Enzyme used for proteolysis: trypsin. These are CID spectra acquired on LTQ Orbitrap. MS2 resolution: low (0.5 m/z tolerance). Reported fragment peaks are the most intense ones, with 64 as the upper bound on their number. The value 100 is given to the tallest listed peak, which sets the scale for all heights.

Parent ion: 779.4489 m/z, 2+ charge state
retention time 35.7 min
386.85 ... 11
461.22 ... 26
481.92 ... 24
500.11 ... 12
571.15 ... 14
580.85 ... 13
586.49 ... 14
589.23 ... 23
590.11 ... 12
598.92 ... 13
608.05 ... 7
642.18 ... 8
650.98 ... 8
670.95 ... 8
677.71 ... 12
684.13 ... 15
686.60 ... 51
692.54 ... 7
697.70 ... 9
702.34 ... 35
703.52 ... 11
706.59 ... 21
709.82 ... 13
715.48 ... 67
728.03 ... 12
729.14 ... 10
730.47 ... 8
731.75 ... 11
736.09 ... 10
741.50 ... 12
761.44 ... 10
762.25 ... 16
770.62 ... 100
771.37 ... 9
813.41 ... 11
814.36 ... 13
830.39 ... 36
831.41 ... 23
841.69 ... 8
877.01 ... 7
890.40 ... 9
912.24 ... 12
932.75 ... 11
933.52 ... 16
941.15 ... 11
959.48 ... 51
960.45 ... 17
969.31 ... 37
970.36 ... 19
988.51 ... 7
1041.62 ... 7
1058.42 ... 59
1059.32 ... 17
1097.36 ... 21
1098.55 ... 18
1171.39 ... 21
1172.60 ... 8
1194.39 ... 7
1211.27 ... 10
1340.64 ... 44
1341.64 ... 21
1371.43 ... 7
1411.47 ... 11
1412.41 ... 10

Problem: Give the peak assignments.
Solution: 461.22 -> y4, 589.23 -> y5, 702.34 -> y6, 830.39 -> y7, 959.48 -> y8, 1058.42 -> y9, 1171.39 -> y10, 586.49 -> y10 2+, 650.98 -> y11 2+, 686.60 -> y12 2+, 736.09 -> y13 2+, 386.85 -> b4, 500.11 -> b5, 969.31 -> b9, 1097.36 -> b10, 1340.64 -> b12, 670.95 -> b12 2+, 813.41 -> y7-NH3, 1041.62 -> y9-NH3, 1194.39 -> b11-NH3, 571.15 -> a6 or y5-H2O, 770.62 -> precursor-H2O 2+, 703.52 -> y6 13C, 831.41 -> y7 13C, 960.45 -> y8 13C, 970.36 -> b9 13C, 1059.32 -> y9 13C, 1098.55 -> b10 13C, 1341.64 -> b12 13C

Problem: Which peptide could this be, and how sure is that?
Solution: SVAELVEKLKNEAK
Estimated probability: 99%

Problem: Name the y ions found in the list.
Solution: y4, y5, y6, y7, y8, y9, y10, y11, y12 and y13.

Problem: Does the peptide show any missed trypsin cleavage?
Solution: n = 2; after K8 and K10.

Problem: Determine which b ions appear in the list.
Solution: b4, b5, b9, b10 and b12.